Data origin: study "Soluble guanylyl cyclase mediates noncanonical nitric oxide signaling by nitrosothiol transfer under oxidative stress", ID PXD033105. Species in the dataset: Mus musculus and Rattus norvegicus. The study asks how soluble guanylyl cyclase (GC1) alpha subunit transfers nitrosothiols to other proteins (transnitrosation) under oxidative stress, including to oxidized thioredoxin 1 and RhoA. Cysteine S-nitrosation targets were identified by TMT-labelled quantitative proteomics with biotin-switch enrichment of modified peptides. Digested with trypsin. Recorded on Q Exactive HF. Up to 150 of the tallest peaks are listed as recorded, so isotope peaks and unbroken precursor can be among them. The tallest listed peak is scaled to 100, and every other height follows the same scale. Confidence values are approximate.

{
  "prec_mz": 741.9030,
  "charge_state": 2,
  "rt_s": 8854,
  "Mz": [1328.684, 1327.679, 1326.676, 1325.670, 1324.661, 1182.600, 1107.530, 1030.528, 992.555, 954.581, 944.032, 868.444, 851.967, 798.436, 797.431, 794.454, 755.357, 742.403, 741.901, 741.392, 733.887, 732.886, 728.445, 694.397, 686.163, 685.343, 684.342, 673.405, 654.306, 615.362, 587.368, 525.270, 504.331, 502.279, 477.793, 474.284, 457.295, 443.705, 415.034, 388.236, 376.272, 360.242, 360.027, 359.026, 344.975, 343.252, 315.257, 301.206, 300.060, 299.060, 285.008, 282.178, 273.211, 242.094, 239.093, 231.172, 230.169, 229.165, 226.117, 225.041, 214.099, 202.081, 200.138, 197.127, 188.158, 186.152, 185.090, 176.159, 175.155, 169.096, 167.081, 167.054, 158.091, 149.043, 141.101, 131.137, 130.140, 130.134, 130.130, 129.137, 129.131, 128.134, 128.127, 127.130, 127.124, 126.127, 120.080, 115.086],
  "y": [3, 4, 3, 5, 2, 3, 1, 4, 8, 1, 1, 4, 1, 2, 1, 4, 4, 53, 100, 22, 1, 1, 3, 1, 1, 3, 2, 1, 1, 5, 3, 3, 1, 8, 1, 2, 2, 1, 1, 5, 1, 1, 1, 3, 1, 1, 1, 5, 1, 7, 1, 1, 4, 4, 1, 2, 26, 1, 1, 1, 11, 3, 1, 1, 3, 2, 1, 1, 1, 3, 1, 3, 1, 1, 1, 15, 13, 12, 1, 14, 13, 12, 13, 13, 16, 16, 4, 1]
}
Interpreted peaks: {"376.272": "y1 +K(+229.16)", "525.270": "y2 +C(+45.99)", "654.306": "y3 +E", "755.357": "y4 +T", "868.444": "y5 +L", "1182.600": "y8 +SNI", "301.206": "b1 +(+229.16)-A", "388.236": "b2 +S", "502.279": "b3 +N", "615.362": "b4 +I", "728.445": "b5 +L", "1107.530": "b8 +TEC(+45.99)", "273.211": "a1", "360.242": "a2", "474.284": "a3", "587.368": "a4", "741.901": "parent(2+)", "230.169": "tag ion", "126.127": "reporter ion", "127.124": "reporter ion", "127.130": "reporter ion", "128.127": "reporter ion", "128.134": "reporter ion", "129.131": "reporter ion", "129.137": "reporter ion", "130.130": "reporter ion", "130.134": "reporter ion", "130.140": "reporter ion", "131.137": "reporter ion", "231.172": "tag ion+i", "742.403": "parent(2+)+i"}
Best candidate: (+229.16)-ASNILTEC(+45.99)K(+229.16)
Probability: 50%
Not ruled out: (+229.16)-ASNIITEC(+45.99)K(+229.16) 50%
The I/L forms fit the peaks equally well.
Measured neutral mass: 1481.791 Da